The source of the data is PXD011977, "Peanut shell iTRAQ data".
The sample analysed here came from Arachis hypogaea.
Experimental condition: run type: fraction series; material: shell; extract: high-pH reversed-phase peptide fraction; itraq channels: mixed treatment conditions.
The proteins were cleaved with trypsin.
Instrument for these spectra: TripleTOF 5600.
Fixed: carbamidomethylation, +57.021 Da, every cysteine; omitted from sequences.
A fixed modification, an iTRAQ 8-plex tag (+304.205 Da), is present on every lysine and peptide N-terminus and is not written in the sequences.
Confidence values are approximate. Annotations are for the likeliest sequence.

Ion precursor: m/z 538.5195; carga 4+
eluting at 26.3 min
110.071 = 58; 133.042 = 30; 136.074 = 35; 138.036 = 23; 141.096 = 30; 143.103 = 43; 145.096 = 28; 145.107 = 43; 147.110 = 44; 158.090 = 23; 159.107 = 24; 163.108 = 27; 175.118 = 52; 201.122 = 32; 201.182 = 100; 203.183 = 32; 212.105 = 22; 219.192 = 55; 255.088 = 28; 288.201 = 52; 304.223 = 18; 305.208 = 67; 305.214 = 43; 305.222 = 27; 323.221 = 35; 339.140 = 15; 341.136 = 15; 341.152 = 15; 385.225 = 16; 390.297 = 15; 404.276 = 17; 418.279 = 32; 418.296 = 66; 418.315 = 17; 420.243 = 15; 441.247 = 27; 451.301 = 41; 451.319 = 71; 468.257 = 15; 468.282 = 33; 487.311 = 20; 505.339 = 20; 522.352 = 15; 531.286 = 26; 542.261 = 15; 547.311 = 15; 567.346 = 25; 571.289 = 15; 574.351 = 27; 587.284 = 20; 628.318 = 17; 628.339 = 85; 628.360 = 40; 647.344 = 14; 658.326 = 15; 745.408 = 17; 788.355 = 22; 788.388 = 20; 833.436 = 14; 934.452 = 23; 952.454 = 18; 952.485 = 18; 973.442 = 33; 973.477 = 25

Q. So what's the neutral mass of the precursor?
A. 2150.049 Da, the result of (m/z minus 1.00728) times 4.

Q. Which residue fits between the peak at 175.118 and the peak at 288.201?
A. Peak-to-peak difference 113.083; matches leucine or isoleucine (L/I), residue mass 113.084.

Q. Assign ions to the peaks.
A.
| m/z | ion |
|---|---|
| 175.118 | y1 +R |
| 288.201 | y2 +L |
| 531.286 | y4 +NE |
| 628.339 | y5 +P |
| 973.442 | y8 +GQC |
| 418.296 | b1 +I |
| 158.090 | y1-NH3 |
| 487.311 | b2-H2O |
| 647.344 | b3-H2O |
| 934.452 | b6-H2O |
| 390.297 | a1 |
| 133.042 | immonium C(cam) |
| 305.214 | tag ion |

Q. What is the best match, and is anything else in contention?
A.
1. ISCTADIIGQCPNELR: 0.99